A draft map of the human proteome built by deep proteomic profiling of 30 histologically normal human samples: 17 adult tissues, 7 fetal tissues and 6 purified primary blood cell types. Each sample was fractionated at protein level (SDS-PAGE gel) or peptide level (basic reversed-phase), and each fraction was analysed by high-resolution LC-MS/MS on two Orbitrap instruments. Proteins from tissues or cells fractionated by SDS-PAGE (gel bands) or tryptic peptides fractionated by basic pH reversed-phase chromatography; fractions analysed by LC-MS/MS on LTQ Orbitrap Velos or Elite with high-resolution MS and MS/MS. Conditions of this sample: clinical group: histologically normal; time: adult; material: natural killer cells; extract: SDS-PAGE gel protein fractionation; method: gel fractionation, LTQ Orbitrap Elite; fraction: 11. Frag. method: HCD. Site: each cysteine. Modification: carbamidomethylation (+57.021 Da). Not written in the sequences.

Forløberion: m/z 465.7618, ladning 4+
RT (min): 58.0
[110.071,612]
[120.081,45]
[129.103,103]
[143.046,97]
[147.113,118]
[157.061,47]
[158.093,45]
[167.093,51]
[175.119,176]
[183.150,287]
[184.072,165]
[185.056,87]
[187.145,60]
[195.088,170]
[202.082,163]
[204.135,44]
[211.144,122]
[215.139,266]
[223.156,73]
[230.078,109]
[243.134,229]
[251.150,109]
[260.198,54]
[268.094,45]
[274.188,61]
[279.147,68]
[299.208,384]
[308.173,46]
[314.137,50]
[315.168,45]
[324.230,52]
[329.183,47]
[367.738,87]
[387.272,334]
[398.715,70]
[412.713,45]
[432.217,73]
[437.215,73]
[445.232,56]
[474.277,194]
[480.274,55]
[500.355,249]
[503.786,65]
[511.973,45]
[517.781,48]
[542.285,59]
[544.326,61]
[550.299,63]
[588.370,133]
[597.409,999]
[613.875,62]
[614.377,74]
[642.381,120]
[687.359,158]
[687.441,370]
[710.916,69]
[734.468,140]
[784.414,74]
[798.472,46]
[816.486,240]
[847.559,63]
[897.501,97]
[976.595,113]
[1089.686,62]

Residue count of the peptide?
16 residues in total.

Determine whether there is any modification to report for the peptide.
None to report.

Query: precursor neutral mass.
The neutral mass is 1859.018 Da, from (m/z − 1.00728) × 4.

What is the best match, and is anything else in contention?
1. NDPIHGHIELHPLLVR (99%)

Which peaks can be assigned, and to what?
[(110.071, "imm. H"), (158.093, "y1-NH3"), (167.093, "int HG-CO"), (175.119, "y1"), (183.150, "int PI-CO"), (195.088, "int HG"), (202.082, "a2"), (211.144, "int PI"), (215.139, "int IE-CO"), (223.156, "int IH-CO"), (230.078, "b2"), (243.134, "int IE"), (251.150, "int IH"), (274.188, "y2"), (299.208, "y5²⁺"), (308.173, "int IHG"), (324.230, "int PLL"), (367.738, "y6²⁺"), (387.272, "y3"), (437.215, "int GHIE"), (445.232, "int IHGH"), (474.277, "y12³⁺"), (500.355, "y4"), (511.973, "y13³⁺"), (542.285, "int PIHGH"), (544.326, "y14³⁺"), (597.409, "y5"), (613.875, "y10²⁺"), (614.377, "y10²⁺ 13C"), (642.381, "y11²⁺"), (710.916, "y12²⁺"), (734.468, "y6"), (847.559, "y7"), (976.595, "y8"), (1089.686, "y9")]

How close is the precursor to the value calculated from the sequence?
Error in ppm: +0.8 (calculated m/z 465.7614).

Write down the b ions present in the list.
b2.

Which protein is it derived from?
Deoxynucleoside triphosphate triphosphohydrolase SAMHD1 (SAMHD1, Q9Y3Z3), residues 119 to 134.